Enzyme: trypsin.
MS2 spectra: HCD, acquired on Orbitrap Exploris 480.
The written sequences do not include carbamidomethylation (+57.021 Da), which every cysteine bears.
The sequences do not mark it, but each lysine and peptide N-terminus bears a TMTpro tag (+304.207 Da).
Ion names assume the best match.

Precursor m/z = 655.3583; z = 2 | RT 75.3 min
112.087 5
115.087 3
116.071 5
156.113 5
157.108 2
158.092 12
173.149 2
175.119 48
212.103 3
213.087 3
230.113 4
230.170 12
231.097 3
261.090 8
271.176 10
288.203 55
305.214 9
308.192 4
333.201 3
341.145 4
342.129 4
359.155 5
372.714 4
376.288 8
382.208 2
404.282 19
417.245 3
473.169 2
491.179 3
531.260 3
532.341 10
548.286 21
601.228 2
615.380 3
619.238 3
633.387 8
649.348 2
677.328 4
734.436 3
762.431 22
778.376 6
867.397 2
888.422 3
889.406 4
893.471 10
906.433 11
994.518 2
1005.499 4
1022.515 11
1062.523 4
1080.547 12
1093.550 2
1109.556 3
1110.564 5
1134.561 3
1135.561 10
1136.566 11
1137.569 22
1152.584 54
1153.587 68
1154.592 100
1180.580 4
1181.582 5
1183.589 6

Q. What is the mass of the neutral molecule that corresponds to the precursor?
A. First m/z − 1.00728, then × 2: 1308.702 Da.

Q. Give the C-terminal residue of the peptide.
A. Arginine (R).

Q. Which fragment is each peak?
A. 175.119 -> y1; 288.203 -> y2; 417.245 -> y3; 548.286 -> y4; 677.328 -> y5; 778.376 -> y6; 906.433 -> y7; 404.282 -> b1; 532.341 -> b2; 633.387 -> b3; 762.431 -> b4; 893.471 -> b5; 1022.515 -> b6; 157.108 -> y1-H2O; 158.092 -> y1-NH3; 271.176 -> y2-NH3; 531.260 -> y4-NH3; 888.422 -> y7-H2O; 889.406 -> y7-NH3; 615.380 -> b3-H2O; 376.288 -> a1; 734.436 -> a4; 994.518 -> a6; 341.145 -> int(QTE-H2O); 359.155 -> int(QTE); 491.179 -> int(TEME); 112.087 -> immonium R-NH3; 305.214 -> cleaved tag

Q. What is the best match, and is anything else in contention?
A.
1. VQTEMELR: 0.99

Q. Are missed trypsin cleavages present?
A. The peptide contains none.

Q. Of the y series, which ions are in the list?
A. y1, y2, y3, y4, y5, y6 and y7.

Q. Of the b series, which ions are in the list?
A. b1, b2, b3, b4, b5 and b6.